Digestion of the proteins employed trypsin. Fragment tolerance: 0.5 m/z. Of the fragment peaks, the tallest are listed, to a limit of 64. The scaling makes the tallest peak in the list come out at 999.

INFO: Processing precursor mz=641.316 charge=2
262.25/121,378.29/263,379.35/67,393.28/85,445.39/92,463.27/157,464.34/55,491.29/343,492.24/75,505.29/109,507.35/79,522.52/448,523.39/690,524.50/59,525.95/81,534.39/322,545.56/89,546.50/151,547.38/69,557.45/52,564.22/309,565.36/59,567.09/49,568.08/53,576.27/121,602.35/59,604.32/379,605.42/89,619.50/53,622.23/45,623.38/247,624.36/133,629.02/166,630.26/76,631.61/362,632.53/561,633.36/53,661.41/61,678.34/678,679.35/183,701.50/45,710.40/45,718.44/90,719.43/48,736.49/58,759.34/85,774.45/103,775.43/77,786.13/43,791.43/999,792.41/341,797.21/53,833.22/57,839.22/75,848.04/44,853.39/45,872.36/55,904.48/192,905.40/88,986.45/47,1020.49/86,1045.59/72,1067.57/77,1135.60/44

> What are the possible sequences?
1. VDYIINGNMSR (confidence 99%)

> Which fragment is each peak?
y2 (262.25), y3 (393.28), y4 (507.35), y5 (564.22), y6 (678.34), y7 (791.43), y8 (904.48), y9 (1067.57), y9++ (534.39), b3 (378.29), b4 (491.29), b5 (604.32), b6 (718.44), b7 (775.43), b9 (1020.49), y7-NH3 (774.45), b6-NH3 (701.50), b8-NH3 (872.36), a4 (463.27), precursor-H2O++ (632.53), b3 13C (379.35), b4 13C (492.24), y5 13C (565.36), b5 13C (605.42), y6 13C (679.35), b6 13C (719.43), y7 13C (792.41), y8 13C (905.40)

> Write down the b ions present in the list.
b3, b4, b5, b6, b7 and b9.

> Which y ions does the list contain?
y2, y3, y4, y5, y6, y7, y8 and y9.

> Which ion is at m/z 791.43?
m/z 791.43 = y7; the last 7 residues (INGNMSR), charge 1+.

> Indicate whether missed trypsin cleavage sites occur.
No site was missed.